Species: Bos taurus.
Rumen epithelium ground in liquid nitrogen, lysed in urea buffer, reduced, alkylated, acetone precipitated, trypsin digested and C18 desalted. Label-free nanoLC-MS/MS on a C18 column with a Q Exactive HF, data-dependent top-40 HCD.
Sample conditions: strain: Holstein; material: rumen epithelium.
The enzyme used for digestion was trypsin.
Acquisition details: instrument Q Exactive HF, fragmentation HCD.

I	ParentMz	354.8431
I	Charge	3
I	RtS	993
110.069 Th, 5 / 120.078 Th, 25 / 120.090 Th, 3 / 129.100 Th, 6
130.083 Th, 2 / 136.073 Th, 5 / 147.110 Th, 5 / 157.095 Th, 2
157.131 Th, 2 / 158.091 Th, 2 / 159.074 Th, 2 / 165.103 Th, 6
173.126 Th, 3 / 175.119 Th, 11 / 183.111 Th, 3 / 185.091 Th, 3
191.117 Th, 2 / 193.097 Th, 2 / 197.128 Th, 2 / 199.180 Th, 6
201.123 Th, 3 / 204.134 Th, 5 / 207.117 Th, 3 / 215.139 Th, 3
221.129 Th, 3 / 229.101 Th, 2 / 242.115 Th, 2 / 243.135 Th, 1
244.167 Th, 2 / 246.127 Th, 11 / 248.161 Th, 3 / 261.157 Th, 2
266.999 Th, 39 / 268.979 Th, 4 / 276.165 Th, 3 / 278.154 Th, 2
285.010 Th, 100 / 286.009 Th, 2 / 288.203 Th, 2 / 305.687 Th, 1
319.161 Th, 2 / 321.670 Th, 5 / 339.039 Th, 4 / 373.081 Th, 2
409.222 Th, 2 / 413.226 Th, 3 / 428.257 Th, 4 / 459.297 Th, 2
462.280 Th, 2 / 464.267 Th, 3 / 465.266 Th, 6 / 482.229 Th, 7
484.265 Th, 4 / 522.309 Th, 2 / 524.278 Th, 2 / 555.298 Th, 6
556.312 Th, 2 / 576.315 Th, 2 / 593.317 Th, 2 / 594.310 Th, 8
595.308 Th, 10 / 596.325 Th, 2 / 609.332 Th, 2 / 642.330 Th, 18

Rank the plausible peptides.
FC(cam)LSAAHTR (firm)

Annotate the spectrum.
imm(H) 110.069, y(1)-NH3 158.091, y(1) 175.119, y(3)^2+ 207.117, y(2) 276.165, y(5)^2+ 278.154, y(6)^2+ 321.670, y(3) 413.226, y(4) 484.265, y(5) 555.298, y(6) 642.330

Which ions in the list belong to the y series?
y1, y2, y3, y4, y5 and y6.

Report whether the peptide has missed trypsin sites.
Zero.

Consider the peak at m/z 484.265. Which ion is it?
m/z 484.265 is assigned as y(4), that is, the last 4 residues (AHTR), charge 1+.

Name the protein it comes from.
serine C-palmitoyltransferase (SPTLC2, A5PKM3), residues 510 to 518.